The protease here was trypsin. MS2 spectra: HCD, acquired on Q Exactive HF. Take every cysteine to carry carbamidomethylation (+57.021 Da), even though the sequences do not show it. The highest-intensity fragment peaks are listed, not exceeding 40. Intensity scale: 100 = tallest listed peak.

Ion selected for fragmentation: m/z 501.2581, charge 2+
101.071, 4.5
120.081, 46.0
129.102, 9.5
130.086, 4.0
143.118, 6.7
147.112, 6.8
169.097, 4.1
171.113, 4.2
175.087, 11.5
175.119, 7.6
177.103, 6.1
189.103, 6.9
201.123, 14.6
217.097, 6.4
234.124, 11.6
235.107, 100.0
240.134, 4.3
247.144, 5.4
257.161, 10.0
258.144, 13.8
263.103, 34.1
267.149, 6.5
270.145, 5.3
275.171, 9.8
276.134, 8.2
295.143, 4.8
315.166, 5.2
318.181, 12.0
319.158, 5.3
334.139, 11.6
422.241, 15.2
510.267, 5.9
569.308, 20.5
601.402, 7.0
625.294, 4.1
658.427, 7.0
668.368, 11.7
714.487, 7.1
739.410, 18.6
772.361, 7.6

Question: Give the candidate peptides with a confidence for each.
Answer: {"DFAVFFQK": "confident, 99%"}

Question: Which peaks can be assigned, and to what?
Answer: 101.071 immonium Q, 120.081 immonium F, 129.102 y1-H2O, 130.086 y1-NH3, 143.118 int AV-CO, 147.112 y1, 171.113 int AV, 235.107 a2, 247.144 int VF, 257.161 y2-H2O, 258.144 y2-NH3, 263.103 b2, 267.149 int FF-CO, 275.171 y2, 276.134 int FQ, 295.143 int FF, 318.181 int FAV, 334.139 b3, 422.241 y3, 569.308 y4, 739.410 y6

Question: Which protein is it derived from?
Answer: Mitochondrial proton/calcium exchanger protein (LETM1, A0A9L0RB93), residues 315 to 322.

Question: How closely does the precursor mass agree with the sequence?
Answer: Error in ppm: -0.2 (calculated m/z 501.2582).

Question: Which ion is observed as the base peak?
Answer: For m/z 235.107, the assignment is a2: the first 2 residues (DF), charge 1+, minus CO.